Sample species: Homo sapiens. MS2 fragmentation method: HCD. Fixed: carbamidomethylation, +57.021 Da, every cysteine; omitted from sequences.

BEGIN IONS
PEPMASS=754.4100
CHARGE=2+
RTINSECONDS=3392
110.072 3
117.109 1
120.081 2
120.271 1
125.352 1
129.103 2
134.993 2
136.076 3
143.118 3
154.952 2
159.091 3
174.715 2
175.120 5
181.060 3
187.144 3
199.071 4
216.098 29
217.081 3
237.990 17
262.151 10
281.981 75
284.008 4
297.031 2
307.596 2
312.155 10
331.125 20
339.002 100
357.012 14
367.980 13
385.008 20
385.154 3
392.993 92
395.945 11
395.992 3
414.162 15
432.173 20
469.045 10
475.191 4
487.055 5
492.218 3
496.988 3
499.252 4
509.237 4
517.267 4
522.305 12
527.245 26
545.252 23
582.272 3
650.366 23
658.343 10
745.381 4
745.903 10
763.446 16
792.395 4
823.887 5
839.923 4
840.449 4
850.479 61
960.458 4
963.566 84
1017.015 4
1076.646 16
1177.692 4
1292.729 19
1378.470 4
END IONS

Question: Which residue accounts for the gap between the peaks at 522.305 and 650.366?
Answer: Delta = 128.061; match: glutamine (Q) (residue mass 128.059).

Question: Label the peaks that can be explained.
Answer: y1 +R (175.120) | y2 +S (262.151) | y4 +FL (522.305) | y5 +Q (650.366) | y6 +I (763.446) | y7 +S (850.479) | y8 +I (963.566) | y9 +I (1076.646) | y10 +T (1177.692) | y11 +D (1292.729) | b2 +SQ (216.098) | b3 +D (331.125) | b4 +T (432.173) | b5 +I (545.252) | b6 +I (658.343) | b7 +S (745.381) | b2-NH3 (199.071) | b4-H2O (414.162) | b5-H2O (527.245) | b8-H2O (840.449) | precursor-NH3++ (745.903) | int. DT (217.081) | imm. F (120.081)

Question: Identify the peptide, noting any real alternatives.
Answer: SQDTIISIQFLSR - firm, 99%